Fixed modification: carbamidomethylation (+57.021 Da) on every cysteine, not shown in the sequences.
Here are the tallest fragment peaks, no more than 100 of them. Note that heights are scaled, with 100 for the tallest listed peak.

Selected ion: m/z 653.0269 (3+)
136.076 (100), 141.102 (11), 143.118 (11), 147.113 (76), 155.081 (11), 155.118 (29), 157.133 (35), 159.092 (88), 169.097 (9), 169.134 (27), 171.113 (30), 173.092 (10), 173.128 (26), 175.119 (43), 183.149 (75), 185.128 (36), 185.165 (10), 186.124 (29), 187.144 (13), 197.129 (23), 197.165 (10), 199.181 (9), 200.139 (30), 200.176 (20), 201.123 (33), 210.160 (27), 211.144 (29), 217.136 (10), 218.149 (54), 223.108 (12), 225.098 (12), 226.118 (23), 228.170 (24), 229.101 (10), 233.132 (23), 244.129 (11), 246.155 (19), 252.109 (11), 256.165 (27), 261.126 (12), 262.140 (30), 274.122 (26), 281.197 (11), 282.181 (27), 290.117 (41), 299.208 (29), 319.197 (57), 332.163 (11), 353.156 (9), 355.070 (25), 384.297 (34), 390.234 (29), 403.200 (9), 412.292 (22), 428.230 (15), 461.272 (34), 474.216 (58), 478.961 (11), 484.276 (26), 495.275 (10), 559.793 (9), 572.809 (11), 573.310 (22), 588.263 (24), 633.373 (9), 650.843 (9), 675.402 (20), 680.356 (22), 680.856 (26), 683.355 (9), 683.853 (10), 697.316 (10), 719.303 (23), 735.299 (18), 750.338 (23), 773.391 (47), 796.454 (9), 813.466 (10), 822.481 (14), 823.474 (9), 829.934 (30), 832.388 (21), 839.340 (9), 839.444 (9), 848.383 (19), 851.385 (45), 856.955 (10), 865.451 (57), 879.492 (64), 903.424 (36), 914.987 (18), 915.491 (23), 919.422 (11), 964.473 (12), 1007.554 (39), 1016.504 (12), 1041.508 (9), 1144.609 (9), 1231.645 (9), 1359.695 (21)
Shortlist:
- KVAIWGASHQGFTLAATAK (confidence 99%)
Modifications: none | Formula: C90H141N25O24 | Monoisotopic mass: 1956.0581 Da | Bonds covered: 15 of 18 | Taxon: Roseburia intestinalis | Precursor neutral mass: 1956.059 Da | Residues the ladder does not order: G6-A7, G11-F12, T13-L14
Peak assignments: y1 = 147.11, y2 = 218.15, y3 = 319.20, y4 = 390.23, y5 = 461.27, y7 = 675.40, y9 = 879.49, y10 = 1007.55, y11 = 1144.61, y11++ = 572.81, y12 = 1231.65, y14 = 1359.70, y14++ = 680.36, y15++ = 773.39, y16++ = 829.93, y17++ = 865.45, y18++ = 914.99, b2 = 228.17, b3 = 299.21, b4 = 412.29, b8 = 813.47, y2-H2O = 200.14, y2-NH3 = 201.12, y10-H2O++ = 495.28, b2-H2O = 210.16, b2-NH3 = 211.14, b3-H2O = 281.20, b3-NH3 = 282.18, b3-H2O++ = 141.10, b11-NH3++ = 559.79, b13-H2O++ = 683.36, b13-NH3++ = 683.85, a2 = 200.18, a4 = 384.30, int. VA-CO = 143.12, int. AT-H2O = 155.08, int. AI-CO = 157.13, int. VA = 171.11, int. AT = 173.09, int. AI = 185.13, int. SH = 225.10, int. AAT-H2O = 226.12, int. AAT = 244.13, int. LAA = 256.17, int. SHQ = 353.16, int. AIWG = 428.23, immonium W = 159.09, y14++ iso1 = 680.86, y18++ iso1 = 915.49

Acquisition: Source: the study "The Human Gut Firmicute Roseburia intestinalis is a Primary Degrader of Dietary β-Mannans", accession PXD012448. Taxon: Roseburia intestinalis L1-82. Conditions of this sample: strain: L1-82; genome: PRJNA30005; medium: YCFA with 0.5% glucose; time: mid-exponential phase. The protein sample was treated with trypsin for digestion. Tandem mass spectra were obtained on Q Exactive by means of HCD fragmentation.